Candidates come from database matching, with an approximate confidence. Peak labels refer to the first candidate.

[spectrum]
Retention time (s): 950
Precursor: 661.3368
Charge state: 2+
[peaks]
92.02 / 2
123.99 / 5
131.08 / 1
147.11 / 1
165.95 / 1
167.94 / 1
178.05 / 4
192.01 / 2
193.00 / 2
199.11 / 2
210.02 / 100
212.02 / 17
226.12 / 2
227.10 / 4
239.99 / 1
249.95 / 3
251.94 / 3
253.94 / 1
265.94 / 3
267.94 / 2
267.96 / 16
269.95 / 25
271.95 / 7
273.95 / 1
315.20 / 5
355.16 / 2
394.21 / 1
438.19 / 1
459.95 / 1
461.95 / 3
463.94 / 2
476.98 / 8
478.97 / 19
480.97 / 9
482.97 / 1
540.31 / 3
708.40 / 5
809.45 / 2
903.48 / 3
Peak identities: [(147.11, "y1 +K"), (315.20, "y3 +PA"), (540.31, "y5 +PQ"), (708.40, "y7 +PA"), (809.45, "y8 +T"), (131.08, "a2")]
Best candidate: SAPEQTPAPQPAK
Chance of being right: 90%
Modified residues: none; Chemical formula: C57H92N16O20; Theoretical neutral mass: 1320.6674 Da; Explained intensity: 6%; Backbone bonds with an ion: 5 of 12; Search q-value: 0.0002; Organism: Nitrospira moscoviensis; Residues whose order the peaks leave open: S1-Q5, P7-A8, P9-Q10, P11-A12

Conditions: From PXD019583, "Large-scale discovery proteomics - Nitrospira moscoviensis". Derived from Nitrospira moscoviensis. The sample: run type: fraction series; strain: M-1; genome: NZ_CP011801.1; material: cells; medium: NOB mineral salts medium with nitrite; setting: membrane bioreactor, steady state; extract: soluble protein fraction, high pH reversed-phase fractionated; fraction: high pH fraction 2. Enzyme: trypsin. The peptides were measured on Q Exactive.